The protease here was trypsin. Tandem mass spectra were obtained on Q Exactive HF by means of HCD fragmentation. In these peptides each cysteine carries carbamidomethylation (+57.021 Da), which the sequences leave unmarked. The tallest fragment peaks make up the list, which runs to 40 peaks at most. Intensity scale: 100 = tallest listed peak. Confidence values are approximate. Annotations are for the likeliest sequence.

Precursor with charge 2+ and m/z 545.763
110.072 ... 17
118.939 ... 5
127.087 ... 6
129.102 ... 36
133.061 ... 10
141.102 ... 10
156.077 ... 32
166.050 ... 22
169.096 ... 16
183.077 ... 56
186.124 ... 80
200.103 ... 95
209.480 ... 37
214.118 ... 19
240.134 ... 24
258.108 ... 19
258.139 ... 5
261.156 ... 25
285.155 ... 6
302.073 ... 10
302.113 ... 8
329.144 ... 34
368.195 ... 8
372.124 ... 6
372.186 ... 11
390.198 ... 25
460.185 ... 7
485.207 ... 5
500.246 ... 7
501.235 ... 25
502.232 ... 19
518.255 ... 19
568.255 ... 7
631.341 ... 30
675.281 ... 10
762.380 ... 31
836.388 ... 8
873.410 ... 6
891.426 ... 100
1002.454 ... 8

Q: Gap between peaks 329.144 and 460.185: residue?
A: The spacing comes out at 131.041. That corresponds to methionine (M), residue mass 131.040.

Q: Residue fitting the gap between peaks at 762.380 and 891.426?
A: The distance between the peaks is 129.046, which fits the residue mass of glutamate (E), 129.043.

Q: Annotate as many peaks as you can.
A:
m/z 133.06: y1
m/z 183.08: b2-NH3
m/z 200.10: b2
m/z 258.11: QE internal
m/z 261.16: y2
m/z 329.14: b3
m/z 372.19: y3-H2O
m/z 390.20: y3
m/z 460.19: b4
m/z 500.25: y4-H2O
m/z 501.24: y4-NH3
m/z 502.23: QEML internal
m/z 518.26: y4
m/z 631.34: y5
m/z 762.38: y6
m/z 873.41: y7-H2O
m/z 891.43: y7
m/z 1002.45: y8-NH3

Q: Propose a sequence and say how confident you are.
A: AQEMLQEKN
Reliability: high

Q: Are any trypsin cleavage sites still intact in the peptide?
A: Yes: after K8 (1 in all).

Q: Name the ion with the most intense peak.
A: The ion y7 gives the peak at m/z 891.426; it corresponds to the last 7 residues (EMLQEKN), charge 1+.

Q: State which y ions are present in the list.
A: y1, y2, y3, y4, y5, y6 and y7.

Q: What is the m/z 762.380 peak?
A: Ion: y6. m/z: 762.380. Corresponds to the last 6 residues (MLQEKN), charge 1+.